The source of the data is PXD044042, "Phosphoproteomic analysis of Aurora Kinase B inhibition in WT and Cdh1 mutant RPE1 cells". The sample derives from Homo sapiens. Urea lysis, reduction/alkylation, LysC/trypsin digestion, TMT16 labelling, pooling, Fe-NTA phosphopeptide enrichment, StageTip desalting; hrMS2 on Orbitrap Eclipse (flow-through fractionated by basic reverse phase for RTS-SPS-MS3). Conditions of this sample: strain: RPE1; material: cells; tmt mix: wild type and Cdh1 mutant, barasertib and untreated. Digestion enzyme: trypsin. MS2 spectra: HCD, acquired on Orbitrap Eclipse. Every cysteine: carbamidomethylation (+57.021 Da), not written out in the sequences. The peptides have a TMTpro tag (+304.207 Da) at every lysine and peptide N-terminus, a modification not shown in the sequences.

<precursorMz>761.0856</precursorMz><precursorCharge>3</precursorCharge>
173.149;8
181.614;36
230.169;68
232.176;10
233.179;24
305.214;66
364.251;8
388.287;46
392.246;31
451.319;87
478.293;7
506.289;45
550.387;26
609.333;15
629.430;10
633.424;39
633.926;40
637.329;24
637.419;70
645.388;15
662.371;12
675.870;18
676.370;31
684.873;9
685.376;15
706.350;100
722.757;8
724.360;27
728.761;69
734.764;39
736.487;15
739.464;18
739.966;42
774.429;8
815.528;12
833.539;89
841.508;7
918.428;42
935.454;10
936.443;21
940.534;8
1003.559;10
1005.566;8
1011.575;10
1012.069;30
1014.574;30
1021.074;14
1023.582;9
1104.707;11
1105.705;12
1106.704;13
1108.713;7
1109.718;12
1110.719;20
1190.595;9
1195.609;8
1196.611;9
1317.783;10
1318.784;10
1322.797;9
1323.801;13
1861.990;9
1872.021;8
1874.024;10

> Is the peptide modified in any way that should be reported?
Yes. Modification list: phosphorylation on S4.

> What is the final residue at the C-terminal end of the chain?
K, that is, lysine.

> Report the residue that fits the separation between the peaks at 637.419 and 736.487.
A gap of 99.068 fits valine (V), residue mass 99.068.

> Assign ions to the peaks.
y1 +K at 451.319, y2 +V at 550.387, y3 +S at 637.419, y4 +V at 736.487, y5 +P at 833.539, y6(2+) +K at 633.424, y8(2+) +PD at 739.464, b1 +S at 392.246, b2 +N at 506.289, b3 +M at 637.329, y5-H2O at 815.528, b4-H3PO4 at 706.350, b6-H3PO4 at 918.428, b7-H3PO4(2+) at 675.870, a1 at 364.251, a2 at 478.293, a3 at 609.333, int KPV at 629.430, int PDK at 645.388, int PDKPV at 841.508, intact tag at 305.214, y6(2+) M+1 at 633.926

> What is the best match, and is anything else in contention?
SNMS(+79.97)PDKPVSVK
Match confidence: almost certain

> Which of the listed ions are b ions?
b1, b2 and b3.

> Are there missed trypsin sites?
None.

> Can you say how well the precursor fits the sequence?
The m/z calculates to 761.0863, so the error is -0.9 ppm.